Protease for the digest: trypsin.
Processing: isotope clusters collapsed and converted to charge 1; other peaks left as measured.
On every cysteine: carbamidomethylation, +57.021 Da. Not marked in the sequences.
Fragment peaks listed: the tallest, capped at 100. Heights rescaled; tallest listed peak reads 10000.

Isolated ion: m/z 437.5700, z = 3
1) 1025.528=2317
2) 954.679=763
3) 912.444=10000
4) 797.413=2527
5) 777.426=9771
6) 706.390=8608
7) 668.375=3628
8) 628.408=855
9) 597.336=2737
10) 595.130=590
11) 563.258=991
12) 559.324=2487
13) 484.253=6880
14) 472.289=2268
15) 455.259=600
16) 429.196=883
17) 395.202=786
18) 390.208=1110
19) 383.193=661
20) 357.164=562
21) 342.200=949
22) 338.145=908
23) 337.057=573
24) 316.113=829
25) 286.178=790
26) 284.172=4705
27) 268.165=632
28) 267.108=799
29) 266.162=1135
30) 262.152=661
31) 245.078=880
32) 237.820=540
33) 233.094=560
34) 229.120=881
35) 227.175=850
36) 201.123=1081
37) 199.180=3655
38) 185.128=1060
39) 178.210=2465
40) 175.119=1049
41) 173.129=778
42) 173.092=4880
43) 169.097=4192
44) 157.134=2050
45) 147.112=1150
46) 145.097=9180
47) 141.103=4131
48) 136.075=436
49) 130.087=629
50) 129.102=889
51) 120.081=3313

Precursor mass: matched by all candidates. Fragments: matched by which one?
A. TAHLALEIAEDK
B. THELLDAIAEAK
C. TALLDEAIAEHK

C = TALLDEAIAEHK. b and y ions that find a matching peak: 2 for A, 2 for B and 10 for C.

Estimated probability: 99%
Assignments:
ion	m/z
y1-H2O+	129.102
y1-NH3+	130.087
a2+	145.097
y1+	147.112
internal AL-CO	157.134
b2+	173.092
internal AL	185.128
internal LL-CO	199.180
internal LD-CO	201.123
internal LL	227.175
internal LD	229.120
internal DE	245.078
y2-H2O+	266.162
internal EH	267.108
b3-H2O+	268.165
y2+	284.172
b3+	286.178
internal DEA	316.113
internal AEH	338.145
internal LLD	342.200
y7-H2O++	390.208
y3-H2O+	395.202
internal LDEA	429.196
y4+	484.253
y5+	597.336
y6+	668.375
y7+	797.413
y8+	912.444
y9+	1025.528